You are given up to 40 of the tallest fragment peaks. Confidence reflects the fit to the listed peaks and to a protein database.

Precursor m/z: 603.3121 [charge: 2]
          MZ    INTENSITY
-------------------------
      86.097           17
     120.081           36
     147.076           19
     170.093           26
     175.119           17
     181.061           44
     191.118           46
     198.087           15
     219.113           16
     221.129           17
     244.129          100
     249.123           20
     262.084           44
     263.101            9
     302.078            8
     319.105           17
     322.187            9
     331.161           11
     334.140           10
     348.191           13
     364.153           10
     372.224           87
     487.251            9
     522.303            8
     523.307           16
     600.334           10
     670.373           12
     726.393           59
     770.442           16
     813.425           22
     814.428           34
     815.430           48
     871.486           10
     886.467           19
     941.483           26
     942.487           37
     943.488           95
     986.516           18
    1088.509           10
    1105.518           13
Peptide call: AFDTGLIDPGAK as its M+1 isotope
Assignment confidence: fair
Peak identities:
* 86.097 = imm(L/I)
* 120.081 = imm(F)
* 191.118 = a2
* 219.113 = b2
* 334.140 = b3
* 364.153 = int. FDT
* 372.224 = y4
* 487.251 = y5
* 600.334 = y6
* 770.442 = y8
* 871.486 = y9
* 986.516 = y10

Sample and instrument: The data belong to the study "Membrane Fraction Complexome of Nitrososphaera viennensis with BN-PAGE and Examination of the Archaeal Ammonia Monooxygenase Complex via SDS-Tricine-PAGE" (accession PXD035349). This sample is of Nitrososphaera viennensis EN76 origin. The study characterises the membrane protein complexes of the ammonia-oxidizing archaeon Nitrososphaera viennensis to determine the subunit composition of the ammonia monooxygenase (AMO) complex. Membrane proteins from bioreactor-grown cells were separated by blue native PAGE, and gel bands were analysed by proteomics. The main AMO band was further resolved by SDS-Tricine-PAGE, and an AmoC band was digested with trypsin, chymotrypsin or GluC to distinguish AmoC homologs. Recorded for this sample: strain: EN76; material: membrane fraction; medium: freshwater medium with ammonium chloride and pyruvate; setting: continuous bioreactor culture; extract: n-dodecyl-beta-D-maltoside solubilised membrane proteins, gel bands. Protease for the digest: trypsin. Spectra from Q Exactive HF. The peak lists were processed by MaxQuant, which moves fragments of known charge to their 1+ m/z.